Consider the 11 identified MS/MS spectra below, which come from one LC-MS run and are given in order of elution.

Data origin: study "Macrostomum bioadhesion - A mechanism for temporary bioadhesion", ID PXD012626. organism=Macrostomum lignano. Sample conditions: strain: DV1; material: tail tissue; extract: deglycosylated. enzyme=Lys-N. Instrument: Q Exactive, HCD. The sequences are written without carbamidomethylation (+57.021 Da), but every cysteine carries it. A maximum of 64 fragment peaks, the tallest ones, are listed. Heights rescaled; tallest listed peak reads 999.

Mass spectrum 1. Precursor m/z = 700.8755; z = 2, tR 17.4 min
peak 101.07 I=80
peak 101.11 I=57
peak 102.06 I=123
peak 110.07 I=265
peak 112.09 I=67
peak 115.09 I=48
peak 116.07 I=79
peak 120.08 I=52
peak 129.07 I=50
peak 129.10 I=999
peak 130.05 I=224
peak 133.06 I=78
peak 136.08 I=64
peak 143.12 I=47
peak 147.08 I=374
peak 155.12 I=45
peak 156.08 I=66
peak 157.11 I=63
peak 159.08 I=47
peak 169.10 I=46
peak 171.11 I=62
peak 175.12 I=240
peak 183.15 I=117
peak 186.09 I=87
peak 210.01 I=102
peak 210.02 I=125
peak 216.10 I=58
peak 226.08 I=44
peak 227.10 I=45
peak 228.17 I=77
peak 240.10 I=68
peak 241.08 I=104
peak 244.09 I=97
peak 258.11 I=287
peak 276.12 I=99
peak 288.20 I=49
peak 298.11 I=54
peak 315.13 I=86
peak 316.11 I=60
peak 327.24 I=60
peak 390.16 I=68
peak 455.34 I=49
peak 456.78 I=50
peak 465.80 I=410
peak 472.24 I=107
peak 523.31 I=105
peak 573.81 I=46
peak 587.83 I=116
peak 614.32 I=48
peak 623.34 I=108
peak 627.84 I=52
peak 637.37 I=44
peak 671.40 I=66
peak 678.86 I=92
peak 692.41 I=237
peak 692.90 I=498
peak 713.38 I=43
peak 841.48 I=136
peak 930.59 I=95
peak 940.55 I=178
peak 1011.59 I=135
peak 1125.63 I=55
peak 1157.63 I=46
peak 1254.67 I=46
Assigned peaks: y1 147.08; y2 276.12; y3 390.16; b2 228.17; b3 327.24; b4 455.34; b8 841.48; b9 940.55; b10 1011.59; b11 1125.63; b12 1254.67; b12(2+) 627.84; y1-H2O 129.07; y1-NH3 130.05; y2-H2O 258.11; a1 101.11; internal ADE-H2O 298.11; internal ANE 315.13; internal ADE 316.11; Imm-Q 101.07; Imm-E 102.06
Top hit: KVVKADEAVANEQ
Chance of being right: 99%

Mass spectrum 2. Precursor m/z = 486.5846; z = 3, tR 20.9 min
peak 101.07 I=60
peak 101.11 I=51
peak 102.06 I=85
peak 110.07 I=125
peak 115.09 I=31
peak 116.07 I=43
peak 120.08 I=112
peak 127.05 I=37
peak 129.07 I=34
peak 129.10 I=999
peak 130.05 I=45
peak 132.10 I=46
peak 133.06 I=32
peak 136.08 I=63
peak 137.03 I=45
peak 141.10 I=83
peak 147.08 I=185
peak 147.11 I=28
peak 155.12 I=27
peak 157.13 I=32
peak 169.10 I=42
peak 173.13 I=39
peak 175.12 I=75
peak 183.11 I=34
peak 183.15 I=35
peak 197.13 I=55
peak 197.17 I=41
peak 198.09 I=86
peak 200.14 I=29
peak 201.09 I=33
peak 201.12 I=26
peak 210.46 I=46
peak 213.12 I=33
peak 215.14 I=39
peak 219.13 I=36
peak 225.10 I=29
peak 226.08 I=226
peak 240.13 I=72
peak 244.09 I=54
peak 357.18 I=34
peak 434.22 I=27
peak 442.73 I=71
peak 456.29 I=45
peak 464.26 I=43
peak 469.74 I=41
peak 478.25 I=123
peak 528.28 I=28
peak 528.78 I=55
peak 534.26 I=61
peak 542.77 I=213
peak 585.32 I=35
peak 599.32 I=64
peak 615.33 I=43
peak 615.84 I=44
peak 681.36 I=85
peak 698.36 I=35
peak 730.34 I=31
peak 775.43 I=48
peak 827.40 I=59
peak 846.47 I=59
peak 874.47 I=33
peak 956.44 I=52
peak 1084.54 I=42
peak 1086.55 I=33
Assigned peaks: y2 147.08; b8(2+) 442.73; b9(2+) 478.25; b10 1084.54; b10(2+) 542.77; b11(2+) 599.32; y2-H2O 129.07; y3-NH3 244.09; y4-NH3 357.18; b2-H2O 240.13; b8-NH3(2+) 434.22; b9-NH3(2+) 469.74; b10-NH3(2+) 534.26; a1 101.11; Imm-Q 101.07; Imm-E 102.06
Top hit: KEEAARAQAELNGA
Chance of being right: 90%

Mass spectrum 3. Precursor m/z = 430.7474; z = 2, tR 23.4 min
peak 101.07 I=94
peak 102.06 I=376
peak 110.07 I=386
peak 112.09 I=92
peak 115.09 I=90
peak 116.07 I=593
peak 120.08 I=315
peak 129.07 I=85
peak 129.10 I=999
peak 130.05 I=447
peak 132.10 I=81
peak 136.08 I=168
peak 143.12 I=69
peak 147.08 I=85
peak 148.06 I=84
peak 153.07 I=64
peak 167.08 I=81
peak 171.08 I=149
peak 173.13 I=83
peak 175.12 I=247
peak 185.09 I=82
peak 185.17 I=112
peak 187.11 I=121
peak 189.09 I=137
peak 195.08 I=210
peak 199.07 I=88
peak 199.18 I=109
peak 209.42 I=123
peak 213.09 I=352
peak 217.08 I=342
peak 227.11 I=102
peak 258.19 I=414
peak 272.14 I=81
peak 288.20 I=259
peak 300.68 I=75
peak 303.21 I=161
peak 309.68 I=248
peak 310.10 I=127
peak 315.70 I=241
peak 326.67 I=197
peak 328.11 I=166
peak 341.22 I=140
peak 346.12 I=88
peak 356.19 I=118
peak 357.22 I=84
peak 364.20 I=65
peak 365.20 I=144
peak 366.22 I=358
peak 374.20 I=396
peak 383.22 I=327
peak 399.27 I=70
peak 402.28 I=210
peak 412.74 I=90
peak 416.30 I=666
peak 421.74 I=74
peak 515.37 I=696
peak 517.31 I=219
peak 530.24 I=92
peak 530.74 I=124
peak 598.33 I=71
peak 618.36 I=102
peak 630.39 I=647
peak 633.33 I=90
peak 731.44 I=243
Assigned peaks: y1 132.10; y2 288.20; y3 416.30; y4 515.37; y4(2+) 258.19; y5 630.39; y5(2+) 315.70; y6 731.44; y6(2+) 366.22; b1 130.05; b3 346.12; b6(2+) 365.20; y3-NH3 399.27; y6-H2O(2+) 357.22; b2-H2O 213.09; b3-H2O 328.11; b6-H2O(2+) 356.19; a1 102.06; parent-H2O(2+) 421.74; internal TD-CO 189.09; internal TD-H2O 199.07; internal TD 217.08; Imm-R-NH3 112.09
Top hit: (ac)-STDVKRI
Chance of being right: 98%

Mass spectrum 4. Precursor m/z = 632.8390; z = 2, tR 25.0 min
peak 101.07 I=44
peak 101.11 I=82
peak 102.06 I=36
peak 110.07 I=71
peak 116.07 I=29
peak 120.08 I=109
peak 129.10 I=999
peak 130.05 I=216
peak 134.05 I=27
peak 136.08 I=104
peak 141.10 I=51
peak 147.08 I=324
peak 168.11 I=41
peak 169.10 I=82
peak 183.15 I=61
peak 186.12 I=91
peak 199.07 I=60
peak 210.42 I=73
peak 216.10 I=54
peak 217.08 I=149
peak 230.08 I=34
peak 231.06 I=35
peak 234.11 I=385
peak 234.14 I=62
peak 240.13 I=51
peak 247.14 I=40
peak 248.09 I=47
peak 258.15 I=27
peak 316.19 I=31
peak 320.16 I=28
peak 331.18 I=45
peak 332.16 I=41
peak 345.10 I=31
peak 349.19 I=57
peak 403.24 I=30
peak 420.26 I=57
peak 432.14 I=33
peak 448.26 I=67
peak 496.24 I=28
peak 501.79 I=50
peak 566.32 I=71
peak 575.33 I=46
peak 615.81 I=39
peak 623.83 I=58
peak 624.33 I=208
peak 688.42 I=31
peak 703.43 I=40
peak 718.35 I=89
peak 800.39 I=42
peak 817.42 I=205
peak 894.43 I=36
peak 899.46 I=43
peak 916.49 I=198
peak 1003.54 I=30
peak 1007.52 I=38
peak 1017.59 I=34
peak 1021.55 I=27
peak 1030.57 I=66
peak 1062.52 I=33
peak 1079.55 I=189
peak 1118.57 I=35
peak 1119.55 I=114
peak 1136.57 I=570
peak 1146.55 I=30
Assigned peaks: y1 134.05; y2 248.09; y7 718.35; y8 817.42; y9 916.49; y10 1079.55; y11 1136.57; b2 186.12; b3 349.19; b4 448.26; b6 703.43; b10 1017.59; b11(2+) 566.32; y2-H2O 230.08; y2-NH3 231.06; y4-NH3 345.10; y5-NH3 432.14; y8-NH3 800.39; y9-NH3 899.46; y10-NH3 1062.52; y11-H2O 1118.57; y11-NH3 1119.55; b2-H2O 168.11; b2-NH3 169.10; b3-H2O 331.18; b3-NH3 332.16; a1 101.11; a4 420.26; parent-H2O(2+) 623.83; parent-NH3(2+) 624.33; internal ISG-H2O 240.13; internal ISG 258.15; internal GYV 320.16; Imm-Y 136.08
Top hit: KGYVVRISGGND
Chance of being right: 99%

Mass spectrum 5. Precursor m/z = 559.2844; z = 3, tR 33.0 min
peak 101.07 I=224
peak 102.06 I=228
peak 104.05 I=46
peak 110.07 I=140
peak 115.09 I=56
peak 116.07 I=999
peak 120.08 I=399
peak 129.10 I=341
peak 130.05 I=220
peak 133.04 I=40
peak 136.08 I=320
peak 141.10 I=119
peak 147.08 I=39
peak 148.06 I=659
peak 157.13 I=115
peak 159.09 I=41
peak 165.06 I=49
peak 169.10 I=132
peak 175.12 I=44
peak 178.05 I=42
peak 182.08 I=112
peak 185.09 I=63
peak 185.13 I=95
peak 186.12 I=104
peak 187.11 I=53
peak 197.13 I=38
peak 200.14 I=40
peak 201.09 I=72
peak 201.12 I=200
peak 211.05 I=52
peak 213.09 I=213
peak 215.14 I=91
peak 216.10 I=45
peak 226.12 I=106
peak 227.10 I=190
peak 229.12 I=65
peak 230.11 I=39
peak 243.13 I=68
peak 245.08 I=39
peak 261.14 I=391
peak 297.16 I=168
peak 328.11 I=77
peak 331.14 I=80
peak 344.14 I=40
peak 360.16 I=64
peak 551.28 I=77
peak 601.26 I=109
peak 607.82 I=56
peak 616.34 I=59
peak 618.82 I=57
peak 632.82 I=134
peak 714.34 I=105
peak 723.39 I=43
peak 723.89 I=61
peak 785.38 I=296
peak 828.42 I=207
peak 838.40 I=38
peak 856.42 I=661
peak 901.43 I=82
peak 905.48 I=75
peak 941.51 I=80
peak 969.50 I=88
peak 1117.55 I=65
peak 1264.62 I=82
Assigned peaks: y1 116.07; b2(2+) 129.10; b7 905.48; b9 1117.55; b10 1264.62; b10(2+) 632.82; y2-H2O 226.12; y2-NH3 227.10; y3-H2O 297.16; internal DPD 328.11; internal PDF 360.16; Imm-Q 101.07; Imm-E 102.06; Imm-F 120.08; Imm-Y 136.08
Top hit: KKQLYEDPDFPAQP
Chance of being right: 90%

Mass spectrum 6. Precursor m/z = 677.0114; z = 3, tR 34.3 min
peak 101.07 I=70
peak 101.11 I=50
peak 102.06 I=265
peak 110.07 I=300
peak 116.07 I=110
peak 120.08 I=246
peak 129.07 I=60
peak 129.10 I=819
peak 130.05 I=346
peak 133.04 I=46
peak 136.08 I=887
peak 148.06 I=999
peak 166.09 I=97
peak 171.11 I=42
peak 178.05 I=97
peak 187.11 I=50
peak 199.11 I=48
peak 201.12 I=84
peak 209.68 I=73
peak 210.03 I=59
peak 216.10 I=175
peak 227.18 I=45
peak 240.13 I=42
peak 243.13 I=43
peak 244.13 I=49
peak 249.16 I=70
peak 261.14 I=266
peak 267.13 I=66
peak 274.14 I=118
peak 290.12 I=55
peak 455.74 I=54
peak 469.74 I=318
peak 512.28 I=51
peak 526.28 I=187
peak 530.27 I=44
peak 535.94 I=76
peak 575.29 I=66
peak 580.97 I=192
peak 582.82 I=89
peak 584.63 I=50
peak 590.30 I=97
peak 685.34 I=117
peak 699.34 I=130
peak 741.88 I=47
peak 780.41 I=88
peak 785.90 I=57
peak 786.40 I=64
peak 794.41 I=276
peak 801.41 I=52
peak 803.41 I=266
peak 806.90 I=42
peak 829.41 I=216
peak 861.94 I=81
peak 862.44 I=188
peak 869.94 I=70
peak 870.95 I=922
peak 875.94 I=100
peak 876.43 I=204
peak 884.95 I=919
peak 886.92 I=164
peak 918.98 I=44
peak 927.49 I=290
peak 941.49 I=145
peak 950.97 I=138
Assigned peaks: y1 148.06; y2 261.14; y13(2+) 829.41; y14(2+) 886.92; y15(2+) 950.97; b2(2+) 129.10; b13(2+) 803.41; b14(2+) 884.95; b15(2+) 941.49; y1-H2O 130.05; y2-H2O 243.13; b13-H2O(2+) 794.41; b14-H2O(2+) 875.94; b14-NH3(2+) 876.43; a1 101.11; internal KD 244.13; Imm-E 102.06; Imm-F 120.08; Imm-Y 136.08
Top hit: KKDMRELNERFASYIE
Chance of being right: 90%

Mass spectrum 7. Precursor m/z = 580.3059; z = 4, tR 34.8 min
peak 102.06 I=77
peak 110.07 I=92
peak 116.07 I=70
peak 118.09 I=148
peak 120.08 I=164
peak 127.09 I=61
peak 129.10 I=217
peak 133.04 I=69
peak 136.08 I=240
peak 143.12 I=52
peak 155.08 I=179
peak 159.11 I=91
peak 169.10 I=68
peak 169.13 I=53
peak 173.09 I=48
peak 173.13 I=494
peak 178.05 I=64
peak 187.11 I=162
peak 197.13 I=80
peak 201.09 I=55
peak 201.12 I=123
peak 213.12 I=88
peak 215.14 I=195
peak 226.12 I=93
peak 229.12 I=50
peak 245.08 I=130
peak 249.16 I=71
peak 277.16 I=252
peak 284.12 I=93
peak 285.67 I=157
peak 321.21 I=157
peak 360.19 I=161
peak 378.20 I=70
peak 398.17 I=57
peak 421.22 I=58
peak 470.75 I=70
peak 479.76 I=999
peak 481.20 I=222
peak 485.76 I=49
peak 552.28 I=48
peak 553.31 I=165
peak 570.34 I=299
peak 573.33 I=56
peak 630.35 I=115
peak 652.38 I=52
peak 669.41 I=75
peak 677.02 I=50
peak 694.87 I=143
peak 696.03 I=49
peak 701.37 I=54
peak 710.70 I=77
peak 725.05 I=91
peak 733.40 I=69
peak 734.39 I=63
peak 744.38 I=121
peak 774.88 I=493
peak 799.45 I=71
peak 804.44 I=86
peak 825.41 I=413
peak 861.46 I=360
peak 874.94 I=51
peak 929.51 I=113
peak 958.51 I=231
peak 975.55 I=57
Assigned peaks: y1 118.09; y10(2+) 573.33; y11(2+) 630.35; y12(2+) 694.87; y13(2+) 774.88; y14(2+) 825.41; y15(2+) 874.94; b5 570.34; b5(2+) 285.67; b6 669.41; b17(3+) 677.02; b18(3+) 710.70; b5-NH3 553.31; b5-NH3(2+) 277.16; b6-NH3 652.38; Imm-E 102.06; Imm-F 120.08; Imm-C(cam) 133.04
Top hit: KRVADVTCENPLRRFGETAV
Chance of being right: 90%

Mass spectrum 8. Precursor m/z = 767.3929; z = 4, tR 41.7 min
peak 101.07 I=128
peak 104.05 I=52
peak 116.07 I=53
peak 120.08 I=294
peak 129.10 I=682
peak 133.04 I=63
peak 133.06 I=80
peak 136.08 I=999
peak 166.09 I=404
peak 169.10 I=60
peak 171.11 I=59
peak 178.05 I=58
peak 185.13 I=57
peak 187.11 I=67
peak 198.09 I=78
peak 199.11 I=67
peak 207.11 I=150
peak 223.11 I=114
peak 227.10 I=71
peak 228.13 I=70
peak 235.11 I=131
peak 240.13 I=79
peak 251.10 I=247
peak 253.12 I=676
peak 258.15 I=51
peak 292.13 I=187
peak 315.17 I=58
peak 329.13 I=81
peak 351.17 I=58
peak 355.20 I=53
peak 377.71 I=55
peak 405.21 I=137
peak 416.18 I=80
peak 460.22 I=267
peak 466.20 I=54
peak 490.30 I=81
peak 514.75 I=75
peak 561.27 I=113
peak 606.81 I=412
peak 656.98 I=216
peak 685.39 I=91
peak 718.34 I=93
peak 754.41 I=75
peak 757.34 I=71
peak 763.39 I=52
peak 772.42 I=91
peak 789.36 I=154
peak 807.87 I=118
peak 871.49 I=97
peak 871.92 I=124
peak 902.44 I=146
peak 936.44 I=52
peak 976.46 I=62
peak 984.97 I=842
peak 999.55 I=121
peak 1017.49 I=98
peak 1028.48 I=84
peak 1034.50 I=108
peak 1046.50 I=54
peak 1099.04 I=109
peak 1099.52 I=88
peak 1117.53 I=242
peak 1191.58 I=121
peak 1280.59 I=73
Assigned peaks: y1 166.09; y9(2+) 606.81; y13(2+) 807.87; y14(2+) 871.92; y15(2+) 936.44; y16(2+) 984.97; y16(3+) 656.98; y17(2+) 1034.50; y20(2+) 1191.58; b5(2+) 258.15; b7 685.39; b8 772.42; b9 871.49; b10 999.55; y16-NH3(2+) 976.46; b8-H2O 754.41; b8-H2O(2+) 377.71; internal SVQ 315.17; internal PEK 355.20; Imm-Q 101.07; Imm-F 120.08
Top hit: KTGVEAVSVQVPEKGTEDERESLREFF
Chance of being right: 90%

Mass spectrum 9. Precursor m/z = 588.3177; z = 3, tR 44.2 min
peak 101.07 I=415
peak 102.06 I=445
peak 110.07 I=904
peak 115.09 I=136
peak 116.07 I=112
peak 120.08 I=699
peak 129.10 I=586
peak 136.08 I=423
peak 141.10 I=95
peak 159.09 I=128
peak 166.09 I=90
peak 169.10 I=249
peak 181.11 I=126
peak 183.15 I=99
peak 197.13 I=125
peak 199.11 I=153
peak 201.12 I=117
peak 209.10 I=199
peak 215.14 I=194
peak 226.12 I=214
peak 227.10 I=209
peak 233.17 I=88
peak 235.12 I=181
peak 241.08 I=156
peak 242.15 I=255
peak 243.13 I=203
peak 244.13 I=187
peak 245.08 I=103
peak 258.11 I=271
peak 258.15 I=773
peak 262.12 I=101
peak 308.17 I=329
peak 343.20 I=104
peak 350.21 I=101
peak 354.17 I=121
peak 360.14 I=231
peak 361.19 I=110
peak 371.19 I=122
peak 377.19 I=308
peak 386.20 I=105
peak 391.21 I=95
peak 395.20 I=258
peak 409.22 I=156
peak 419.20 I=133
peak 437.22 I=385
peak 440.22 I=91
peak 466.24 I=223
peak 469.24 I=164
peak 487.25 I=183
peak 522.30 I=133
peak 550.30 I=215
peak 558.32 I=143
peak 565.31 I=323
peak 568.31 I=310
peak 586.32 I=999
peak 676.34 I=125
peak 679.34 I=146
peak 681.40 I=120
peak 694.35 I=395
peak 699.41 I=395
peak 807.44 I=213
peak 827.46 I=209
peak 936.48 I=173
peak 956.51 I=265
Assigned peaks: y3 258.15; y4 395.20; y5 466.24; y6 565.31; y7 694.35; y8 807.44; y9 936.48; b2 244.13; b4 386.20; b5 487.25; b6 586.32; b7 699.41; b7(2+) 350.21; b8 827.46; b9 956.51; y4-H2O 377.19; y7-H2O 676.34; b2-H2O 226.12; b2-NH3 227.10; b5-H2O 469.24; b6-H2O 568.31; b7-H2O 681.40; a6 558.32; internal PA-CO 141.10; internal PA 169.10; internal AH-CO 181.11; internal TV 201.12; internal AH 209.10; internal EL-CO 215.14; internal HP 235.12; internal LQ 242.15; internal EL 243.13; internal QE 258.11; internal VAH 308.17; internal AATV 343.20; internal LQE 371.19; internal EVAH 437.22; Imm-Q 101.07; Imm-E 102.06; Imm-H 110.07
Top hit: KDAATVLQELEVAHPAA
Chance of being right: 99%

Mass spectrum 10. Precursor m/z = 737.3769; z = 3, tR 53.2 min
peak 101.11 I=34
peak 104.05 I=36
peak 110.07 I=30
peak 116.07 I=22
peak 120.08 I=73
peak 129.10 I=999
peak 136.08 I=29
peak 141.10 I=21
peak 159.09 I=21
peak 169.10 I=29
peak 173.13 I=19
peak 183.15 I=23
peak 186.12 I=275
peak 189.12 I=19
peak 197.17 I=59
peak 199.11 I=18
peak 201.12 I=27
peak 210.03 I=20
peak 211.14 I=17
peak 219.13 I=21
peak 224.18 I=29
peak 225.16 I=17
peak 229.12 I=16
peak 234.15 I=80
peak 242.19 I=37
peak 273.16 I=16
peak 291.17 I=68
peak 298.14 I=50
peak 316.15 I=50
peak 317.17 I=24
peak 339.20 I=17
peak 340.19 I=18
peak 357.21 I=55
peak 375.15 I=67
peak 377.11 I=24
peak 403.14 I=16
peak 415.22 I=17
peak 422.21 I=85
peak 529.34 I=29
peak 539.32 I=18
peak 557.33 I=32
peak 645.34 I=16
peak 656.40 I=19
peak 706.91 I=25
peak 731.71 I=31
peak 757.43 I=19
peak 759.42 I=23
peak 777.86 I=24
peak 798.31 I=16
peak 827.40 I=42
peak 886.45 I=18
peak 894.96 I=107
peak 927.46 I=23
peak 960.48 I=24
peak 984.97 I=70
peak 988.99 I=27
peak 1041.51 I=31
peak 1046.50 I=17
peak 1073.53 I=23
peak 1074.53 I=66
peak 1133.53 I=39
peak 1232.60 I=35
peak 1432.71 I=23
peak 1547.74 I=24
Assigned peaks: y2 234.15; y3 291.17; y4 422.21; y7 798.31; y14(2+) 777.86; y15(2+) 827.40; y17(2+) 927.46; y18(2+) 984.97; y19(2+) 1041.51; b2 242.19; b3 357.21; b5 557.33; b6 656.40; b13(2+) 706.91; b16(2+) 894.96; b17(2+) 960.48; b18(2+) 988.99; y3-H2O 273.16; b2-H2O 224.18; b2-NH3 225.16; b3-H2O 339.20; b3-NH3 340.19; b5-H2O 539.32; b16-NH3(2+) 886.45; a1 101.11; a5 529.34; parent-NH3(3+) 731.71; internal LDS-H2O 298.14; internal LDS 316.15; internal MGK 317.17; internal CTD 377.11; internal DSIV 415.22; Imm-M 104.05
Top hit: KLDSIVSSVVREVCTDMGKS
Chance of being right: 90%

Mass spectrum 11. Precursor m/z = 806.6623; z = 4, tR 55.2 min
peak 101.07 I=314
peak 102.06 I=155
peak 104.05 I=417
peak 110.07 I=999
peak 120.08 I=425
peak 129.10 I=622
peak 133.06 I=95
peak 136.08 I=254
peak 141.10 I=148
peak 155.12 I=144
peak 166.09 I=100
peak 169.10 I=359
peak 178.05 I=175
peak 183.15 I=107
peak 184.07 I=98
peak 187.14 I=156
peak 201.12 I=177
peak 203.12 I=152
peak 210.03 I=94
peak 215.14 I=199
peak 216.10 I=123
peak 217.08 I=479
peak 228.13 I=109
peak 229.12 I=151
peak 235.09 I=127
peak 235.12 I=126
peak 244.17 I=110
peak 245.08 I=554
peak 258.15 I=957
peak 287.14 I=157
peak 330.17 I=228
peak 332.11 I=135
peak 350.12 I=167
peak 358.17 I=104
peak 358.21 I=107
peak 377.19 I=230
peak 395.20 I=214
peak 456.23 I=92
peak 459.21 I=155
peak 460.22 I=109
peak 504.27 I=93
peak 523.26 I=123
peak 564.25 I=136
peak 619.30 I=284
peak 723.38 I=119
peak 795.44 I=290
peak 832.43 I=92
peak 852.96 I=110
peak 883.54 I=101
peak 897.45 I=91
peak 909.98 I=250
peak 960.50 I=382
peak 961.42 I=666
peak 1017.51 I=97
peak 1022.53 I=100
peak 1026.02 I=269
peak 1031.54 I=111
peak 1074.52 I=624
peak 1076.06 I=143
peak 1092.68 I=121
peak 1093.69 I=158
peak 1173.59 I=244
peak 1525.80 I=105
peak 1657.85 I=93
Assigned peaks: y3 258.15; y4 395.20; y5 523.26; y7 723.38; y15(2+) 795.44; y16(2+) 852.96; y17(2+) 909.98; y18(2+) 960.50; y19(2+) 1026.02; b4 504.27; b5 619.30; b9 961.42; b10 1074.52; b11 1173.59; y4-H2O 377.19; y19-NH3(2+) 1017.51; internal PA-CO 141.10; internal PA 169.10; internal IT-CO 187.14; internal TV 201.12; internal IT 215.14; internal TN 216.10; internal VQ 228.13; internal HP 235.12; internal PMGGI 456.23; Imm-Q 101.07; Imm-E 102.06; Imm-M 104.05; Imm-H 110.07
Top hit: KMLMDPMGGIVMTNDGNAILREITVQHPAA
Chance of being right: 90%